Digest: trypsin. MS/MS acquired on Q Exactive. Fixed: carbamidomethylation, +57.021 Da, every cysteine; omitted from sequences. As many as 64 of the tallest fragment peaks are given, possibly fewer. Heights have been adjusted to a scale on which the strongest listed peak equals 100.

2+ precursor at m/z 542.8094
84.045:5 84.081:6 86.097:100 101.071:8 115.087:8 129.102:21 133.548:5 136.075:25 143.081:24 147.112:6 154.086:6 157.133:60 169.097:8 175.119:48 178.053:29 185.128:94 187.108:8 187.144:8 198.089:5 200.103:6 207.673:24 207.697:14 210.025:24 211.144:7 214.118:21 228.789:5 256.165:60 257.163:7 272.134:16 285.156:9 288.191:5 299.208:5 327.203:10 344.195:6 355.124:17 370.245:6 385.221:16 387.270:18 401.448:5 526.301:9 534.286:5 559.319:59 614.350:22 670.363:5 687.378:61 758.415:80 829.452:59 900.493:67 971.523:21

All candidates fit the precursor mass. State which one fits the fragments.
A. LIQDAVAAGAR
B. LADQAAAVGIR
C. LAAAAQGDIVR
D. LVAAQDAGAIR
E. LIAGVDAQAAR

Choice C, LAAAAQGDIVR. Matches among the b and y ions: 2 for A, 4 for B, 13 for C, 2 for D and 2 for E.

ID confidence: very strong, 99%
Annotated peaks:
86.097,L/I immonium
185.128,b(2)
758.415,y(7)
900.493,y(9)
687.378,y(6)
256.165,b(3)
157.133,a(2)
829.452,y(8)
559.319,y(5)
175.119,y(1)
143.081,internal AA
214.118,internal AAA
971.523,y(10)
387.270,y(3)
327.203,b(4)
526.301,b(6)
285.156,internal AAAA
101.071,Q immonium
115.087,internal AA-28
257.163,y(2)-17
344.195,y(6)^2+
200.103,internal AQ
370.245,y(3)-17
299.208,a(4)
84.045,Q-17 immonium